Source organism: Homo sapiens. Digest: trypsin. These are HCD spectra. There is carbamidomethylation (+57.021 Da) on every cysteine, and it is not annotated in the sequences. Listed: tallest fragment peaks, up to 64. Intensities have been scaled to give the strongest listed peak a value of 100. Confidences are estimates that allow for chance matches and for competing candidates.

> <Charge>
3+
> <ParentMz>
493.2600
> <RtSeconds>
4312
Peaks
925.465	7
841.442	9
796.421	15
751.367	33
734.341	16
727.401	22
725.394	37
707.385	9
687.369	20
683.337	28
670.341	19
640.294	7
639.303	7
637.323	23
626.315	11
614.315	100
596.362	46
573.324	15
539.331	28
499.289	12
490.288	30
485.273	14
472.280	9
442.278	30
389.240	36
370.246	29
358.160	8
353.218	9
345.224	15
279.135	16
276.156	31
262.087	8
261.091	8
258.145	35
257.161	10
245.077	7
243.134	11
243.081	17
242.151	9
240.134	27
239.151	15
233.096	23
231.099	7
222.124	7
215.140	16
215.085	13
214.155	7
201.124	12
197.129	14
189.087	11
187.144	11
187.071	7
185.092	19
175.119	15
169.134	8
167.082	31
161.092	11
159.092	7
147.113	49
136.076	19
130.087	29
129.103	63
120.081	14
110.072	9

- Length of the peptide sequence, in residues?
  Its length is 12 residues.

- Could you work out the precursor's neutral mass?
  1476.758 Da, found by subtracting 1.00728 from the m/z and multiplying the difference by 3.

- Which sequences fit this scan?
  KQIEDLNM[+15.9949]TLEK (prob. 0.99)

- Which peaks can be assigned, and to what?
  y1-H2O 129.103
y1-NH3 130.087
y1 147.113
internal-TL-CO 187.144
internal-TL-H2O 197.129
internal-QI-CO 214.155
internal-TL 215.140
b2-H2O 239.151
b2-NH3 240.134
internal-QI 242.151
internal-IE 243.134
internal-ED 245.077
b2 257.161
y2-H2O 258.145
internal-NM[+15.9949] 262.087
y2 276.156
b3-NH3 353.218
internal-IED 358.160
b3 370.246
y3 389.240
y4-H2O 472.280
y4 490.288
b4 499.289
y5-CH4SO 573.324
b5 614.315
y5 637.323
y6-CH4SO 687.369
b6 727.401
y6-NH3 734.341
y6 751.367
b7 841.442
Another precursor seems to contribute: EMEGPPGLR/2 at m/z 493.24, with y1 175.119, b2 261.091, y3 345.224, y4 442.278, y5 539.331, y7 725.394